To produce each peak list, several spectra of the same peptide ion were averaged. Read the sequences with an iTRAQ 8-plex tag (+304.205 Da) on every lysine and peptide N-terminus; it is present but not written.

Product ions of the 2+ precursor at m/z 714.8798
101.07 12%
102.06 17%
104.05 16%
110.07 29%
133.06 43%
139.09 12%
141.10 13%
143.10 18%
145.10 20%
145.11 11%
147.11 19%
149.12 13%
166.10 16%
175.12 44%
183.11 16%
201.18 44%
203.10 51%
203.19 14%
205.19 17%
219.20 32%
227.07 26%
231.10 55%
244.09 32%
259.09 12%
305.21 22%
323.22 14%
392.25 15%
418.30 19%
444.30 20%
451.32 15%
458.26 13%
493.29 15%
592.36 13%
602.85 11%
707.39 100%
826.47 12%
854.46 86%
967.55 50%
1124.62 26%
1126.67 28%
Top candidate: STVDFLVTEN, probability 99%
Mods: only the fixed ones | Calculated mass: 1427.7451 Da | Explained intensity: 39% | Bonds covered: 7 of 9 | Protein match: Fructoselysine 6-phosphate deglycase (frlB, P0AC00) | Order not fixed by the main ion series: V7-E9
Annotated peaks: 102.06 [immonium E], 133.06 [y1], 244.09 [y2-H2O], 305.21 [intact tag], 392.25 [b1], 493.29 [b2], 592.36 [b3], 707.39 [b4], 826.47 [a5], 854.46 [b5], 967.55 [b6]

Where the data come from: Organism: Escherichia coli. Fragmented using HCD.